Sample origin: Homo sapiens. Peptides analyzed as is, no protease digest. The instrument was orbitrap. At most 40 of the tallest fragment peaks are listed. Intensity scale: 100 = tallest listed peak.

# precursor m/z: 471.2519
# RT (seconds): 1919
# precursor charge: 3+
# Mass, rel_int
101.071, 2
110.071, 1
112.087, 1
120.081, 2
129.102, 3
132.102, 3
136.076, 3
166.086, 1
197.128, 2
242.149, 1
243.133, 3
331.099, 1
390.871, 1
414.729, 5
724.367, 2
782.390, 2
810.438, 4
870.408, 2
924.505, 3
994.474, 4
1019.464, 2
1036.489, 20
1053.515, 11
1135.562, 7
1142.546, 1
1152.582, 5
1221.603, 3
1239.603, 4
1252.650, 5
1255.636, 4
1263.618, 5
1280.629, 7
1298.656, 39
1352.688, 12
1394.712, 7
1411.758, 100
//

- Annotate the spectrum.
  y1 (132.102), y10 (1255.636), b6 (782.390), b8 (1053.515), b9 (1152.582), b10 (1280.629), y2-18 (242.149), y2-17 (243.133), b8-17 (1036.489), b9-17 (1135.562), b10-17 (1263.618), a10 (1252.650), imm(Q) (101.071), imm(R-17) (112.087)

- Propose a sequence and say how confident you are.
  RPREQDRDVQL (confidence 0.99)

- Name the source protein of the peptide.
  tRNA 2'-phosphotransferase 1 (TRPT1, Q86TN4), residues 21 to 31.

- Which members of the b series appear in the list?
  b6, b8, b9 and b10.

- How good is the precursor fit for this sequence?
  Expected m/z 471.2515; deviation +0.8 ppm.